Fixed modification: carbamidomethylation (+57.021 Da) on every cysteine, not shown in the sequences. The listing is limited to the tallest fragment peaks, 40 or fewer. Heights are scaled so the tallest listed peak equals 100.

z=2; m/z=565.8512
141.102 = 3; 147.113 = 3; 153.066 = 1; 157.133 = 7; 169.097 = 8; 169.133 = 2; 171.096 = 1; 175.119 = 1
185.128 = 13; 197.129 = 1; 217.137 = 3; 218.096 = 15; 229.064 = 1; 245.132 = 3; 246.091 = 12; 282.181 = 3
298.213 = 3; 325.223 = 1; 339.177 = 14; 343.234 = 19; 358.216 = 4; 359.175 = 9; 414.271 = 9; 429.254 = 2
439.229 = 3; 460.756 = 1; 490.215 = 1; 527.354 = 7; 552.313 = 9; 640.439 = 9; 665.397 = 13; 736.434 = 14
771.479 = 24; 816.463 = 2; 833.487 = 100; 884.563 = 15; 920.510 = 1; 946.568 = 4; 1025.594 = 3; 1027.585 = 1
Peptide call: ALIPAIITYR (99%)
Mods: none | Molecular formula: C54H91N13O13 | Theoretical neutral mass: 1129.6859 Da | Error: +1.7 ppm | Cleavages seen: 7 of 9 | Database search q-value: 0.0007 | Neutral mass: 1129.688 Da
Assigned peaks:
141.102 = 3 [int. PA-CO]; 147.113 = 3 [?]; 153.066 = 1 [?]; 157.133 = 7 [a2]; 169.097 = 8 [int. PA]; 169.133 = 2 [?]; 171.096 = 1 [?]; 175.119 = 1 [y1]
185.128 = 13 [b2]; 197.129 = 1 [?]; 217.137 = 3 [?]; 218.096 = 15 [?]; 229.064 = 1 [?]; 245.132 = 3 [?]; 246.091 = 12 [?]; 282.181 = 3 [int. IPA]
298.213 = 3 [b3]; 325.223 = 1 [?]; 339.177 = 14 [?]; 343.234 = 19 [?]; 358.216 = 4 [?]; 359.175 = 9 [?]; 414.271 = 9 [?]; 429.254 = 2 [?]
439.229 = 3 [y3]; 460.756 = 1 [?]; 490.215 = 1 [?]; 527.354 = 7 [?]; 552.313 = 9 [y4]; 640.439 = 9 [?]; 665.397 = 13 [y5]; 736.434 = 14 [y6]
771.479 = 24 [?]; 816.463 = 2 [y7-NH3]; 833.487 = 100 [y7]; 884.563 = 15 [?]; 920.510 = 1 [?]; 946.568 = 4 [y8]; 1025.594 = 3 [?]; 1027.585 = 1 [?]

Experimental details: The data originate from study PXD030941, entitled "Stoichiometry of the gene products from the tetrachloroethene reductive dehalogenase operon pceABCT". The proteins underwent trypsin digestion. Data were collected on Orbitrap Exploris 480.